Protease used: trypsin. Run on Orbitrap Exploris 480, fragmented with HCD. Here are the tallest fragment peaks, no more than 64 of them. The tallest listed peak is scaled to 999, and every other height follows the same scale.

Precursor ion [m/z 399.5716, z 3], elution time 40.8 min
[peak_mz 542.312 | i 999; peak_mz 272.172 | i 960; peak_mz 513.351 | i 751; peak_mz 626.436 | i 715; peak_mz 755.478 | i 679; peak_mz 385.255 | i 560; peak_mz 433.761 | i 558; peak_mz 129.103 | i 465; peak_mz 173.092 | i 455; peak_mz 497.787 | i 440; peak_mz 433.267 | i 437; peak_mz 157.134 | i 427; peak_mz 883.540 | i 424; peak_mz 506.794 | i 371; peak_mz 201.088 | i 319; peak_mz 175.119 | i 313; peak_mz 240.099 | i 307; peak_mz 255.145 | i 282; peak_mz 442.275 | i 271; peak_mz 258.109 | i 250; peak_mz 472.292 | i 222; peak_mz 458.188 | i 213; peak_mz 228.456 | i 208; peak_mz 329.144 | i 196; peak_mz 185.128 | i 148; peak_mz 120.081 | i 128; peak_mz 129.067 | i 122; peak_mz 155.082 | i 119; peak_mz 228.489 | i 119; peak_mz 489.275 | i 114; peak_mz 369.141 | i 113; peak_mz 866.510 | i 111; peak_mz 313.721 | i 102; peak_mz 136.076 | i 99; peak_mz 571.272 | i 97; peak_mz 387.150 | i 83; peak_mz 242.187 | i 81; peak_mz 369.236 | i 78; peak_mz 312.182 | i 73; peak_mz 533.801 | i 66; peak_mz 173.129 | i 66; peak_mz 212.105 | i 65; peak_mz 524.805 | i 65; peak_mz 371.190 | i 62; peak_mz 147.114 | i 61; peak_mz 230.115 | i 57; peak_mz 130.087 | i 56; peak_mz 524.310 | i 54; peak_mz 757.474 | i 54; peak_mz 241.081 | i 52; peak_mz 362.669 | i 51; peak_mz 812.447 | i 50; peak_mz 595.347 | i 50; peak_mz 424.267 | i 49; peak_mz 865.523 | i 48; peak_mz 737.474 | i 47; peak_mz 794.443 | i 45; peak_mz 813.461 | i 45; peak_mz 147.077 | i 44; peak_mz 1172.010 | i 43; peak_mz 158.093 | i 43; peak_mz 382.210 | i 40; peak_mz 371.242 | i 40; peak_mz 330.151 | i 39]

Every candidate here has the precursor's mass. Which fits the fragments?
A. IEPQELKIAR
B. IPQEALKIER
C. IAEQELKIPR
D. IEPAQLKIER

Choice C, IAEQELKIPR.

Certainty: almost certain, 99%
What each peak is: a2 at 157.13 | y1-NH3 at 158.09 | int. AE-CO at 173.09 | y1 at 175.12 | b2 at 185.13 | int. AE at 201.09 | int. EQ-CO at 230.12 | int. EQ-H2O at 240.10 | int. LK at 242.19 | y2-NH3 at 255.15 | int. EQ at 258.11 | y2 at 272.17 | y5++ at 313.72 | int. AEQ at 329.14 | int. EQE-H2O at 369.14 | y6-H2O++ at 369.24 | y3 at 385.26 | int. EQE at 387.15 | y7-H2O++ at 433.27 | y7-NH3++ at 433.76 | y7++ at 442.28 | int. AEQE at 458.19 | y8-H2O++ at 497.79 | y8++ at 506.79 | y4 at 513.35 | y9-NH3++ at 533.80 | y9++ at 542.31 | b5 at 571.27 | y5 at 626.44 | y6-H2O at 737.47 | y6 at 755.48 | b7-H2O at 794.44 | b7 at 812.45 | y7-H2O at 865.52 | y7-NH3 at 866.51 | y7 at 883.54